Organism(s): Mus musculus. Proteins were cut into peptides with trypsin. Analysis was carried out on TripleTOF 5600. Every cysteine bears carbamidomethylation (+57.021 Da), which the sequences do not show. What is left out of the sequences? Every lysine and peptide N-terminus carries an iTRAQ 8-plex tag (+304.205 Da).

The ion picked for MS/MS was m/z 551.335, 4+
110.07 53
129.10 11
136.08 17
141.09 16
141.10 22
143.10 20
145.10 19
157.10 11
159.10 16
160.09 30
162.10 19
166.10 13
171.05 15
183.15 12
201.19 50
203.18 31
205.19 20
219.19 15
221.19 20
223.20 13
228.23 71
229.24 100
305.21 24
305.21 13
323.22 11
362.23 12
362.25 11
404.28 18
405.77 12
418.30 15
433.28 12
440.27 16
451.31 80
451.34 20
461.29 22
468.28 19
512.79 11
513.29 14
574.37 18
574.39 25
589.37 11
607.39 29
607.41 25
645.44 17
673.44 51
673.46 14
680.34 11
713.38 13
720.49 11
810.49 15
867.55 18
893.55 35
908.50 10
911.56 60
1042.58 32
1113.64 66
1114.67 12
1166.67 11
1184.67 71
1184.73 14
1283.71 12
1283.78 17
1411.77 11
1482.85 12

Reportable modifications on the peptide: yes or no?
No modifications to list.

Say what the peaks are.
Imm-H 110.07, tag ion 305.21, b5^2 405.77, y1 451.31, b2 461.29, b3 574.39, y3 607.41, b4 673.46, y4 720.49, b6-18 893.55, b6 911.56, b7 1042.58, b8 1113.64, b9-18 1166.67, b9 1184.67, b12 1482.85

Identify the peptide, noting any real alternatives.
GVIVHTMAAVQALGVK - 0.99

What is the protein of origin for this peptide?
Fatty acid CoA ligase Acsl3 (Acsl3, Q9CZW4), residues 250 to 265.

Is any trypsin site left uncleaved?
None present.

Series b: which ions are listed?
b2, b3, b4, b5, b6, b7, b8, b9 and b12.

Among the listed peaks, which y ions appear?
y1, y3 and y4.